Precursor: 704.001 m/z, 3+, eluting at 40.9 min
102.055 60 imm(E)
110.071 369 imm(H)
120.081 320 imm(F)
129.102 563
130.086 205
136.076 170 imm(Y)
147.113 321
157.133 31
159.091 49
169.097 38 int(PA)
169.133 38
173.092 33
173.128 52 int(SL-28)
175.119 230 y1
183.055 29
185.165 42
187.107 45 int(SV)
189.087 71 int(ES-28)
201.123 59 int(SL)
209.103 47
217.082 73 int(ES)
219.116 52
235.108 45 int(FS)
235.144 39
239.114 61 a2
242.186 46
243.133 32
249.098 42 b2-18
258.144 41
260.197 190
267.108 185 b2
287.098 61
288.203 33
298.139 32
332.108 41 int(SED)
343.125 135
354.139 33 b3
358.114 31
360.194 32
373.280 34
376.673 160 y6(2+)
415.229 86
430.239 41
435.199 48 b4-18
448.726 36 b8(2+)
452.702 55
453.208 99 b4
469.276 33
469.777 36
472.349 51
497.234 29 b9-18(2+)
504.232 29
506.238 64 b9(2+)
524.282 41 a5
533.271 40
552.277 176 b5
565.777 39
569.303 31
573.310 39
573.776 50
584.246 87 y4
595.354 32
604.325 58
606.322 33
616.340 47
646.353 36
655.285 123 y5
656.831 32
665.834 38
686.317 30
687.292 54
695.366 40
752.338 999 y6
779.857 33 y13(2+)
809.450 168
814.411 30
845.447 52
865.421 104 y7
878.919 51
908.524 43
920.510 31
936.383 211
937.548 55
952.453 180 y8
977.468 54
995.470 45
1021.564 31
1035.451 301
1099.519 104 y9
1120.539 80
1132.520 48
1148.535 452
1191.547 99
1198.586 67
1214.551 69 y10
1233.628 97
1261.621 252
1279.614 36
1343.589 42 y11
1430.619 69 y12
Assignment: HESVVKSEDFSLPAYMDR
Confidence in the match: almost certain, 99%
Elemental formula: C92H140N24O31S
Explained intensity: 45%
Cleavages seen: 14 of 17
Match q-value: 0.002
Stretches of unproven order: H1-E2, Y15-D17

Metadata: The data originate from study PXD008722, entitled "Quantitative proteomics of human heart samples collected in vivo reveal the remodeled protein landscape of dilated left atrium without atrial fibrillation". Sample from Homo sapiens. Experimental condition: material: right atrium biopsy; clinical group: mitral valve regurgitation; fraction: 11. Proteolytic enzyme: trypsin. Fragmentation: HCD; instrument: Q Exactive.